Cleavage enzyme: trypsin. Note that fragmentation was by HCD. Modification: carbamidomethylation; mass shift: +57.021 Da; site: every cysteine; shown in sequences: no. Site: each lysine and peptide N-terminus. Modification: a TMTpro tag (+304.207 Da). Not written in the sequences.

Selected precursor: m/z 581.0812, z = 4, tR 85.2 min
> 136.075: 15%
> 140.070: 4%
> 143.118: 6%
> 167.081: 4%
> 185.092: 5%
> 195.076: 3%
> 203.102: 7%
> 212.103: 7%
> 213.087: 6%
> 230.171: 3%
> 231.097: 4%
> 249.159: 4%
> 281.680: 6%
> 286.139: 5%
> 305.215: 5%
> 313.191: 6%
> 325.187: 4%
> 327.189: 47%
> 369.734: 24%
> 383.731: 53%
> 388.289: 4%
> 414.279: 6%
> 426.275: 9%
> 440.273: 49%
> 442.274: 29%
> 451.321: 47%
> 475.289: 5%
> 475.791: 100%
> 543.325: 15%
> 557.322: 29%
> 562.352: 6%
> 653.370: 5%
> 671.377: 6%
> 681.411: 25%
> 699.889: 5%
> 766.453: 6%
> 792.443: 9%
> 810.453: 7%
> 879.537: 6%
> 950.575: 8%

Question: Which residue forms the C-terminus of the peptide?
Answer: K = lysine.

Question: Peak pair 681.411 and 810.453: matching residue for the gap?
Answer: The step is 129.042; glutamate (E) has residue mass 129.043 and matches it.

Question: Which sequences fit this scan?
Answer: HPNILAYIDGLETEK
Confidence: firm, 99%

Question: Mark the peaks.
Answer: 451.32 (y1) | 681.41 (y3) | 810.45 (y4) | 442.27 (b1) | 653.37 (b3) | 327.19 (b3^2) | 766.45 (b4) | 383.73 (b4^2) | 879.54 (b5) | 440.27 (b5^2) | 950.58 (b6) | 475.79 (b6^2) | 557.32 (b7^2) | 671.38 (b9^2) | 699.89 (b10^2) | 562.35 (y2-H2O) | 281.68 (y2-H2O^2) | 792.44 (y4-H2O) | 414.28 (a1) | 203.10 (int ET-CO) | 212.10 (int PN) | 213.09 (int ET-H2O) | 231.10 (int ET) | 286.14 (int IDG) | 325.19 (int PNI) | 136.08 (immonium Y) | 305.22 (tag ion)

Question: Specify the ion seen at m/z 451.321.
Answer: m/z 451.321 is y1: the last residue (K), charge 1+.

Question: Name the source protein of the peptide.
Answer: N-terminal kinase-like protein (SCYL1, Q96KG9), residues 73 to 87.

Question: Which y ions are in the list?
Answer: y1, y3 and y4.